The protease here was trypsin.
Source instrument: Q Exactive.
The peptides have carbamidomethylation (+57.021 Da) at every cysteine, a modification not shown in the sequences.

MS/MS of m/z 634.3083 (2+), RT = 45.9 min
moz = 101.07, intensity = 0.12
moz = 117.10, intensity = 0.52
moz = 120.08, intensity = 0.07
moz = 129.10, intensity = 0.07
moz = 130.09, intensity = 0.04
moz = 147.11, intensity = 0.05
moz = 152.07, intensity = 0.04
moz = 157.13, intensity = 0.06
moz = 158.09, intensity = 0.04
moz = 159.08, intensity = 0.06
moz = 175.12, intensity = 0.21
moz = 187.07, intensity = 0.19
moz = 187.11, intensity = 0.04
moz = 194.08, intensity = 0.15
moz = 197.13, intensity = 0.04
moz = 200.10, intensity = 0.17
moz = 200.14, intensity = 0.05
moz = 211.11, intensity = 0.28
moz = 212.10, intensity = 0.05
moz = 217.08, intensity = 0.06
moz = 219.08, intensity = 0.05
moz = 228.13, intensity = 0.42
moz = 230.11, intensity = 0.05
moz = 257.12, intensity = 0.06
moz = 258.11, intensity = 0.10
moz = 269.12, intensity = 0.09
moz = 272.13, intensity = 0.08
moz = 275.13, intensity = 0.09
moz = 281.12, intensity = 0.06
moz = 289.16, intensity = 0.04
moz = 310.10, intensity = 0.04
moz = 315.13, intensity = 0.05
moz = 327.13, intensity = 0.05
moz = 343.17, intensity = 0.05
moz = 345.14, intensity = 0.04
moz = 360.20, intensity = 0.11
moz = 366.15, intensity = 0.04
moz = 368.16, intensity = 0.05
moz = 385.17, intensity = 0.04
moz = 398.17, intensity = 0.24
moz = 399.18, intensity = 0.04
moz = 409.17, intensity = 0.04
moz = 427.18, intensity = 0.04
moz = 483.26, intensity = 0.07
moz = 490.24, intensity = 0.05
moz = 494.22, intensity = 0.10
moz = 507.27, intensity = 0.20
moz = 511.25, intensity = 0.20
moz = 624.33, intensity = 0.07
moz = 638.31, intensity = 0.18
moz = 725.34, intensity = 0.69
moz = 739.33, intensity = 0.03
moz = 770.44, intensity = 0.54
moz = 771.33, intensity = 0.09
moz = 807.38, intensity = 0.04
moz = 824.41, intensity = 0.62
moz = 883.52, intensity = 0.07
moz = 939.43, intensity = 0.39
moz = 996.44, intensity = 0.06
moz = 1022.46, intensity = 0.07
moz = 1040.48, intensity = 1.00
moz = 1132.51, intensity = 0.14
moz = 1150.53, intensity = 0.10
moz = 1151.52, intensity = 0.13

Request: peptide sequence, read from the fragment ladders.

Precursor (2+) at m/z 634.3083: neutral mass 1266.602 Da.

y ladder, read from the C-terminal end, beginning with water plus a proton (19.018):
y1 175.12: +156.10 = R
y2 289.16: +114.04 = N
y3 360.20: +71.04 = A
y4 507.27: +147.07 = F
y5 638.31: +131.04 = M
y6 725.34: +87.03 = S
y7 824.41: +99.07 = V
y8 939.43: +115.02 = D
y9 1040.48: +101.05 = T
Delta mass, final y ion to intact peptide (MH+): 227.13 = possibly A + R, or L/I + N, or Q + V

Reading, N- to C-terminus: (227.13 Da)TDVSMFANR (unresolved stretches are given as masses).

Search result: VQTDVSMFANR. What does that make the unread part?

Gap 227.13 -> VQ (227.127)
Whole peptide: calculated 1266.603 Da, measured 1266.602.

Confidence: confident, 99%
Explained peaks: {"imm F": 120.08, "y(1)-NH3+": 158.09, "y(1)+": 175.12, "internal VS": 187.11, "a(2)+": 200.14, "b(2)-NH3+": 211.11, "internal QT-H2O": 212.10, "internal TD": 217.08, "internal SM": 219.08, "b(2)+": 228.13, "internal QT": 230.11, "y(2)-NH3+": 272.13, "y(2)+": 289.16, "internal QTD-H2O": 327.13, "y(3)-NH3+": 343.17, "internal QTD": 345.14, "y(3)+": 360.20, "internal SMF": 366.15, "b(4)-NH3+": 427.18, "y(4)-NH3+": 490.24, "y(4)+": 507.27, "y(5)+": 638.31, "y(6)+": 725.34, "y(7)-NH3+": 807.38, "y(7)+": 824.41, "y(8)+": 939.43, "y(9)-H2O+": 1022.46, "y(9)+": 1040.48, "y(10)-H2O+": 1150.53, "y(10)-NH3+": 1151.52}